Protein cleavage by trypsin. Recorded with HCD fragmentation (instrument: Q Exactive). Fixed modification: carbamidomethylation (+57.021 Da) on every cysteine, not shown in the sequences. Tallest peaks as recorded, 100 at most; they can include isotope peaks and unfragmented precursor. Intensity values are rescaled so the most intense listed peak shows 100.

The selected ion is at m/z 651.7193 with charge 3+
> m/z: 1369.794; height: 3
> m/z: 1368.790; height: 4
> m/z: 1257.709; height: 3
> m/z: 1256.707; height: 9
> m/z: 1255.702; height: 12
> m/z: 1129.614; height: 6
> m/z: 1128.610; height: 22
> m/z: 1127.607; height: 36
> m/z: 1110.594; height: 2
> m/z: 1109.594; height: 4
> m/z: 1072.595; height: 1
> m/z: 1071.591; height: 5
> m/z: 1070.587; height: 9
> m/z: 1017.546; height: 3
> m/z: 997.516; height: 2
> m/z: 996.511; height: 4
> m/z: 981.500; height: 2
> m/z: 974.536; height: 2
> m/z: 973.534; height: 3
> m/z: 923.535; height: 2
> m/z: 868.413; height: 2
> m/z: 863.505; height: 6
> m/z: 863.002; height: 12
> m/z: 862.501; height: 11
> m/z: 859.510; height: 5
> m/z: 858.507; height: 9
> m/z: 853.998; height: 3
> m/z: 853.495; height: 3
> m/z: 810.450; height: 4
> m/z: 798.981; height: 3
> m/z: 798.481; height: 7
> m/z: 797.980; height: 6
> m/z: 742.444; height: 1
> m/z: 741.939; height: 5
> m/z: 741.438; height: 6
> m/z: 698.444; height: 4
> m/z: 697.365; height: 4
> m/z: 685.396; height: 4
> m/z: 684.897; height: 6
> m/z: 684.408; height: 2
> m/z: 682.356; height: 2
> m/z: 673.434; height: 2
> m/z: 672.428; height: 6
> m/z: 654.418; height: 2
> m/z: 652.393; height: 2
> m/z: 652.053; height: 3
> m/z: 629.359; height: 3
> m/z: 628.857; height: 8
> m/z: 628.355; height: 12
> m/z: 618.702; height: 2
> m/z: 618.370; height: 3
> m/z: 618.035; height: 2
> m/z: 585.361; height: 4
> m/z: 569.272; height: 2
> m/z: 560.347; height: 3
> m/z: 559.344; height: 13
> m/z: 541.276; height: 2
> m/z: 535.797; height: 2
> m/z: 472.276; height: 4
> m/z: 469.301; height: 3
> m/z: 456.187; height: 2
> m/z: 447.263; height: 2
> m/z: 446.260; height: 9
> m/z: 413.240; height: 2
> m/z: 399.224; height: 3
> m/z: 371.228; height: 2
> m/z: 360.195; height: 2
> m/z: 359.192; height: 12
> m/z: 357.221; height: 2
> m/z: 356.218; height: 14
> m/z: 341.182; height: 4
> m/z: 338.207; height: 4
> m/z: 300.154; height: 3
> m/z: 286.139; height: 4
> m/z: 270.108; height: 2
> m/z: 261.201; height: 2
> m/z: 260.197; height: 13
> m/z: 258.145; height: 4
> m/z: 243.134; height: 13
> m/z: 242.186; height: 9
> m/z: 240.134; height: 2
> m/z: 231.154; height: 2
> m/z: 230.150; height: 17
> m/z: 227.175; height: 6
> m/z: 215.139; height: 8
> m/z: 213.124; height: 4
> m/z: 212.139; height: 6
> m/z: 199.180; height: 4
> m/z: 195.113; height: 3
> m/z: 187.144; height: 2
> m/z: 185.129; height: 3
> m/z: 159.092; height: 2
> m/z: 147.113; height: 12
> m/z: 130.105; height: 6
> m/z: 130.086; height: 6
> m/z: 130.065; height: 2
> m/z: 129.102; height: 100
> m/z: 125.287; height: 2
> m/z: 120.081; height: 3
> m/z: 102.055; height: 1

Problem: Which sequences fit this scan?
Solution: TKEILLKGPDWILGEIK - confident, 99%

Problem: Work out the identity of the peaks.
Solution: 147.113: y1 +K, 260.197: y2 +I, 446.260: y4 +GE, 559.344: y5 +L, 672.428: y6 +I, 858.507: y7 +W, 973.534: y8 +D, 1070.587: y9 +P, 535.797: y9++, 1127.607: y10 +G, 1255.702: y11 +K, 628.355: y11++, 1368.790: y12 +L, 684.897: y12++, 741.438: y13++ +L, 797.980: y14++ +I, 862.501: y15++ +E, 618.035: y16+++ +K, 230.150: b2 +TK, 359.192: b3 +E, 472.276: b4 +I, 585.361: b5 +L, 698.444: b6 +L, 129.102: y1-H2O, 130.086: y1-NH3, 242.186: y2-H2O, 371.228: y3-H2O, 654.418: y6-H2O, 1109.594: y10-H2O, 853.495: y15-H2O++, 212.139: b2-H2O, 213.124: b2-NH3, 341.182: b3-H2O, 199.180: internal IL-CO, 215.139: internal EI-CO, 227.175: internal IL, 240.134: internal KE-H2O, 243.134: internal EI, 258.145: internal KE, 270.108: internal GPD, 300.154: internal LGE, 338.207: internal EIL-H2O, 356.218: internal EIL, 413.240: internal ILGE, 456.187: internal GPDW, 469.301: internal EILL, 682.356: internal PDWILG, 102.055: imm(E), 159.092: imm(W), 130.105: y1-H2O iso1, 231.154: b2 iso1, 261.201: y2 iso1, 357.221: internal EIL iso1, 360.195: b3 iso1, 447.263: y4 iso1, 560.347: y5 iso1, 618.370: y16+++ iso1, 618.702: y16+++ iso2, 628.857: y11++ iso1, 629.359: y11++ iso2, 673.434: y6 iso1, 685.396: y12++ iso1, 741.939: y13++ iso1, 742.444: y13++ iso2, 798.481: y14++ iso1, 798.981: y14++ iso2, 853.998: y15-H2O++ iso1, 859.510: y7 iso1, 863.002: y15++ iso1, 863.505: y15++ iso2, 974.536: y8 iso1, 1071.591: y9 iso1, 1072.595: y9 iso2, 1110.594: y10-H2O iso1, 1128.610: y10 iso1, 1129.614: y10 iso2, 1256.707: y11 iso1, 1257.709: y11 iso2, 1369.794: y12 iso1